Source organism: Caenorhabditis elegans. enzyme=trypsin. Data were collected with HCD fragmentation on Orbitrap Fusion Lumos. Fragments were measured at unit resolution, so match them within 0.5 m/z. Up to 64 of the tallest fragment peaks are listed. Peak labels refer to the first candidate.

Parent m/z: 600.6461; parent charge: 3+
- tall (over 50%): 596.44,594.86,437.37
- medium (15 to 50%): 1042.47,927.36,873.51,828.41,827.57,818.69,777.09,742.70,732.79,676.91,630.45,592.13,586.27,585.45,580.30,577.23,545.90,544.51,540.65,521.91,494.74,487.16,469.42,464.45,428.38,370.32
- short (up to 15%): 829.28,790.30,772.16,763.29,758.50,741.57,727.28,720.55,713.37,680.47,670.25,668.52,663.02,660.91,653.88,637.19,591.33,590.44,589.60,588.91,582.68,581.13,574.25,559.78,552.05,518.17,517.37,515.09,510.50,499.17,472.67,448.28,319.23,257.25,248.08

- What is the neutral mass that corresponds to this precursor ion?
  1798.916 Da, calculated as (m/z − 1.00728) × 3.

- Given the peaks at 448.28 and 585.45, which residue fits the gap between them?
  Measured gap 137.17 versus residue mass 137.06: a match to histidine (H).

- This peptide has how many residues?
  The peptide has 16 residues.

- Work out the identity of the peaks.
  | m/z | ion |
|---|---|
| 594.86 | p-H2O^3 |
| 437.37 | b8^2 |
| 630.45 | b6 |
| 586.27 | y10^2 |
| 828.41 | y7 |
| 777.09 | b14^2 |
| 676.91 | b12^2 |
| 487.16 | b9^2 |
| 544.51 | b10^2 |
| 1042.47 | y9 |
| 827.57 | b15^2 |
| 464.45 | y8^2 |
| 585.45 | y5 |
| 521.91 | y9^2 |
| 873.51 | b8 |
| 927.36 | y8 |
| 517.37 | b5 |
| 713.37 | y6 |
| 758.50 | b7 |
| 741.57 | b13^2 or b7-NH3 |
| 319.23 | y3 |
| 829.28 | y7 13C |
| 448.28 | y4 |
| 772.16 | y14^2 |
| 248.08 | y2 |

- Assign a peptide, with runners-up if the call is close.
  TRATSIKDVDQHEATK 99%

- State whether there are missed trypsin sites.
  Yes; the enzyme missed 2, after R2 and K7.